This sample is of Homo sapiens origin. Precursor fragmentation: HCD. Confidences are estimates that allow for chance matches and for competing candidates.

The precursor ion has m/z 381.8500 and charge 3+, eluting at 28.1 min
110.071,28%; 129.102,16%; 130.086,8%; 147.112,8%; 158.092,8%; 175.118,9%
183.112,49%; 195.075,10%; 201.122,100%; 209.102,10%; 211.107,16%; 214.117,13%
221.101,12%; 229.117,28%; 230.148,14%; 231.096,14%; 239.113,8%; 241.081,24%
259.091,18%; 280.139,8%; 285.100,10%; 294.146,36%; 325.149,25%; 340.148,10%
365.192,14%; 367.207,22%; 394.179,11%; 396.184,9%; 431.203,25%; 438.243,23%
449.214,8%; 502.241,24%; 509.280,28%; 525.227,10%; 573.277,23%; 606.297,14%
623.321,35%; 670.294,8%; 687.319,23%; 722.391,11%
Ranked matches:
* VEEVNAAHM[Oxidation]K	99%
Modified residues: oxidation on M9
Calculated mass: 1142.5390 Da
Explained intensity: 78%
Cleavages seen: 7 of 9
From protein: P2X purinoceptor 1 (P2RX1, P51575)
Species: Homo sapiens
Measured neutral mass: 1142.528 Da
Residues the ladder does not order: V1-E2, E3-V4
What each peak is:
| m/z | ion |
|---|---|
| 110.071 | imm. H |
| 129.102 | y1-18 |
| 130.086 | y1-17 |
| 147.112 | y1 |
| 201.122 | a2 |
| 209.102 | internal-AH |
| 211.107 | b2-18 |
| 214.117 | internal-VN |
| 229.117 | b2 |
| 230.148 | y2-64 |
| 231.096 | internal-EE-28 |
| 241.081 | internal-EE-18 |
| 259.091 | internal-EE |
| 280.139 | internal-AAH |
| 285.100 | internal-HM[Oxidation] |
| 294.146 | y2 |
| 340.148 | b3-18 |
| 367.207 | y3-64 |
| 394.179 | internal-NAAH |
| 431.203 | y3 |
| 438.243 | y4-64 |
| 449.214 | y8-18(2+) |
| 502.241 | y4 |
| 509.280 | y5-64 |
| 573.277 | y5 |
| 623.321 | y6-64 |
| 670.294 | y6-17 |
| 687.319 | y6 |
| 722.391 | y7-64 |